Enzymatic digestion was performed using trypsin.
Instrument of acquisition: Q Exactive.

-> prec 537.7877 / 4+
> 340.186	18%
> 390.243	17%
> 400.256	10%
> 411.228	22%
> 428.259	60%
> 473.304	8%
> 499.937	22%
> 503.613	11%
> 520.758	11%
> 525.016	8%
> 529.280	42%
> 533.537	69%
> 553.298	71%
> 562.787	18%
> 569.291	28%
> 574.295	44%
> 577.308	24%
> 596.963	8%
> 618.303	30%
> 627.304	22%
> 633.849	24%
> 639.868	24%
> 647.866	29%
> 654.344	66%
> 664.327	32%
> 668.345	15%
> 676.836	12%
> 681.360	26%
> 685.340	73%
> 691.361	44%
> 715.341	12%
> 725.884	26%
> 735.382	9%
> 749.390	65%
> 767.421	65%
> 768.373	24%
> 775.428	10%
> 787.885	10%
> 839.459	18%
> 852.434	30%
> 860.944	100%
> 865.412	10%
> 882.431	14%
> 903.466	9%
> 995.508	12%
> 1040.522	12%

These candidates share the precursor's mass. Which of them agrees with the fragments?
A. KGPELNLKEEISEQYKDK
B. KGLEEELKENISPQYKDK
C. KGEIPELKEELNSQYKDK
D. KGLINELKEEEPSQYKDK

C. b and y ion matches: 2 for A, 5 for B, 14 for C and 2 for D.

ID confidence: very high
Peak labels: 340.186 int. EIP, 400.256 a4, 411.228 b4-NH3, 428.259 b4, 533.537 precursor-NH3(4+), 553.298 y4, 562.787 y9(2+), 574.295 y14(3+), 577.308 b10(2+), 618.303 y10-H2O(2+), 627.304 y10(2+), 633.849 b11(2+), 654.344 b6, 664.327 y5-NH3, 681.360 y5, 691.361 y11(2+), 725.884 b13-NH3(2+), 767.421 b7, 852.434 y14-NH3(2+), 860.944 y14(2+), 865.412 y7-NH3, 882.431 y7, 995.508 y8